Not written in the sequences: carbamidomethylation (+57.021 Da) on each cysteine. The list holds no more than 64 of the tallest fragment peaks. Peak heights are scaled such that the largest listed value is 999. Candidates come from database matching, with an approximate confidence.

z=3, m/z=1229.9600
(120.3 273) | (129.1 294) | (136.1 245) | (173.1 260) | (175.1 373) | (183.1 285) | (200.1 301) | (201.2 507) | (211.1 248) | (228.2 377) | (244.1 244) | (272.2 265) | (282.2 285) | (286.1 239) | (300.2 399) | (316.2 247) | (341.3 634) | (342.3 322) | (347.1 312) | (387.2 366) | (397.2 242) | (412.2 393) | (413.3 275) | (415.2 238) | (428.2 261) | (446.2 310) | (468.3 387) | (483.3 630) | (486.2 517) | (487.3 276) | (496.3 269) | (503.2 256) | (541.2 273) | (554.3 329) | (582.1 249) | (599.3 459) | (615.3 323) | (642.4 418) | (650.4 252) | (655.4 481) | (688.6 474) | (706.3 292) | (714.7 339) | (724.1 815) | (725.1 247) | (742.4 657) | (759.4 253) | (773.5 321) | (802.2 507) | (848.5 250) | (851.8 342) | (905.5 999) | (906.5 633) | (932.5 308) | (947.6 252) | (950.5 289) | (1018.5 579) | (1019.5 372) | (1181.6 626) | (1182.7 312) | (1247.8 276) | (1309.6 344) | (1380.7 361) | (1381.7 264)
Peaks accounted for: 120.3 immonium F | 129.1 y1-H2O | 136.1 immonium Y | 173.1 a2 | 183.1 b2-H2O | 201.2 b2 | 272.2 a3 | 282.2 b3-H2O | 300.2 b3 | 341.3 y3 | 397.2 b4-H2O | 412.2 y4 | 415.2 b4 | 483.3 y5 | 486.2 b5 | 554.3 y6 | 599.3 b6 | 655.4 y7 | 688.6 b13²⁺ | 724.1 b14²⁺ | 742.4 y8 | 773.5 b15²⁺ | 802.2 b16²⁺ | 848.5 y16²⁺ | 905.5 y9 | 906.5 y9 iso1 | 932.5 b9-H2O | 950.5 b9 | 1018.5 y10 | 1019.5 y10 iso1 | 1181.6 y11 | 1182.7 y11 iso1 | 1247.8 b12 | 1309.6 y12 | 1380.7 y13 | 1381.7 y13 iso1
Ranked matches:
1. EAVDAILTHPTVQAVGFVGSSDIAQYIYSTAAAHGK, probability 0.99
PTMs: none; Calculated monoisotopic mass: 3686.8580 Da; Error: +0.0 ppm; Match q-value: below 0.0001; Protein match: methylmalonate-semialdehyde dehydrogenase (CoA acylating) (mmsA, I7F8Q0); Protein positions: 208-243; Precursor neutral mass: 3686.858 Da

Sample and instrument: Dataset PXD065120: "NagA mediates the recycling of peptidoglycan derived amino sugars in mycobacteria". The specimen is from Mycolicibacterium smegmatis. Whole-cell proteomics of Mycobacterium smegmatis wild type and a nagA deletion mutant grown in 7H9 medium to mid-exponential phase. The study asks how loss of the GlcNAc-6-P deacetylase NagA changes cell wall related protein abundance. Sample details: material: whole cells; medium: Middlebrook 7H9; time: mid-exponential phase (OD600 0.8); genotype: nagA deletion mutant. Proteins were proteolysed with trypsin. The instrument was Orbitrap Fusion. Fragment tolerance: 0.5 m/z.